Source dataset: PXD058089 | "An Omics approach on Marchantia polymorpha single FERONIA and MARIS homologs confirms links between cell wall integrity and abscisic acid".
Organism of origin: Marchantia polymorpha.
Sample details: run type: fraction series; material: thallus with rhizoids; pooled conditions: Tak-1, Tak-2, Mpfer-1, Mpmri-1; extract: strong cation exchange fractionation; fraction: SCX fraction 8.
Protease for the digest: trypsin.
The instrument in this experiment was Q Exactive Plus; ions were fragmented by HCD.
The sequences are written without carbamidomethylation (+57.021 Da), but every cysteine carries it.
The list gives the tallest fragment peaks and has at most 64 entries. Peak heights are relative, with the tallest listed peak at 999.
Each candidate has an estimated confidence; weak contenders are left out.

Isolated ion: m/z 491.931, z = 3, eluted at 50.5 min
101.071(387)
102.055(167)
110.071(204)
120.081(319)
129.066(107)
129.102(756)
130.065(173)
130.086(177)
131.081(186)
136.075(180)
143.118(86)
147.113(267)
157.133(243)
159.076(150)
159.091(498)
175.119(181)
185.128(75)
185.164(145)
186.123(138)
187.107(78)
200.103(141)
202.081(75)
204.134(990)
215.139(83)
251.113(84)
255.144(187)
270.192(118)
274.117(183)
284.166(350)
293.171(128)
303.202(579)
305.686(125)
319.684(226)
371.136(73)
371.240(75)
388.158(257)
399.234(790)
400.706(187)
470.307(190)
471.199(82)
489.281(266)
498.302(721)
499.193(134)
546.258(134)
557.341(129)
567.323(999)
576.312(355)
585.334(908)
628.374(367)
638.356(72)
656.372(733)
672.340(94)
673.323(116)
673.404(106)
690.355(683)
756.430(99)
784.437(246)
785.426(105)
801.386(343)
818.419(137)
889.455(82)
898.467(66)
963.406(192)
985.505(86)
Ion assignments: y1 147.113, y2 204.134, y3 303.202, y4 489.281, y5 576.312, y6 690.355, y7 818.419, y8 889.455, b2 270.192, b3 399.234, b4 498.302, b5 585.334, b5^2 293.171, b6 656.372, b7 784.437, b8 898.467, b9 985.505, y1-18 129.102, y1-17 130.086, y2-18 186.123, y2-17 187.107, y6-18 672.340, y6-17 673.323, y7-17 801.386, y7-18^2 400.706, b5-18 567.323, b5-18^2 284.166, b6-18 638.356, b6-18^2 319.684, a3 371.240, a4 470.307, a5 557.341, a6 628.374, a7 756.430, int. SA-28 131.081, int. SA 159.076, int. AQ 200.103, int. NS 202.081, int. SW 274.117, int. NSW 388.158, imm Q 101.071, imm E 102.055, imm W 159.091
Assignment: RIEVSAQNSWVGK, secure
Mods: none
Formula: C64H104N20O20
Monoisotopic mass: 1472.7736 Da
Explained intensity: 82%
Measured neutral mass: 1472.771 Da